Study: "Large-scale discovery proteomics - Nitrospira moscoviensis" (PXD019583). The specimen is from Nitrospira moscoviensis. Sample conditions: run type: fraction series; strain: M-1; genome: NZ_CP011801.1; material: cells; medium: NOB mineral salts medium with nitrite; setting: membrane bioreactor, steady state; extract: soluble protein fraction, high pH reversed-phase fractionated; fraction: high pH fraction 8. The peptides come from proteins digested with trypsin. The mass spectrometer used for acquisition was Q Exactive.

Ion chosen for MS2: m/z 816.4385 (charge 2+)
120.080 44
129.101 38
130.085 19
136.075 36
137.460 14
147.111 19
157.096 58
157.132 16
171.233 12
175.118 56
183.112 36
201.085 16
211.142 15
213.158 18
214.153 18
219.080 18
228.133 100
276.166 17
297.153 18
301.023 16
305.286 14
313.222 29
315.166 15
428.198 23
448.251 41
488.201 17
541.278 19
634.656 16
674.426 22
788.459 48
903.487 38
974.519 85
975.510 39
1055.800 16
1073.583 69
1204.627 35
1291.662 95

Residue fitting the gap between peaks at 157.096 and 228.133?
The gap amounts to 71.037; the matching residue is alanine (A) at residue mass 71.037.

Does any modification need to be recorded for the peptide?
None to report.

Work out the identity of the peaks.
228.13,b3+
1291.66,y12+
974.52,y9+
1073.58,y10+
157.10,b2+
175.12,y1+
788.46,y7+
448.25,y4+
129.10,a2+
903.49,y8+
1204.63,y11+
541.28,b6-H2O+
213.16,internal LV
219.08,internal SM
276.17,y2+

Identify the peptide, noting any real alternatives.
VGAISMVADQLVTATR
ID confidence: 99%
Other candidates: nothing close

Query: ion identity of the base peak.
m/z 228.133 is b3+: the first 3 residues (VGA), charge 1+.

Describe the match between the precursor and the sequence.
The calculated m/z equals 816.4429; accordingly, the error equals -5.4 ppm.

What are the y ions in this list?
y1, y2, y4, y7, y8, y9, y10, y11 and y12.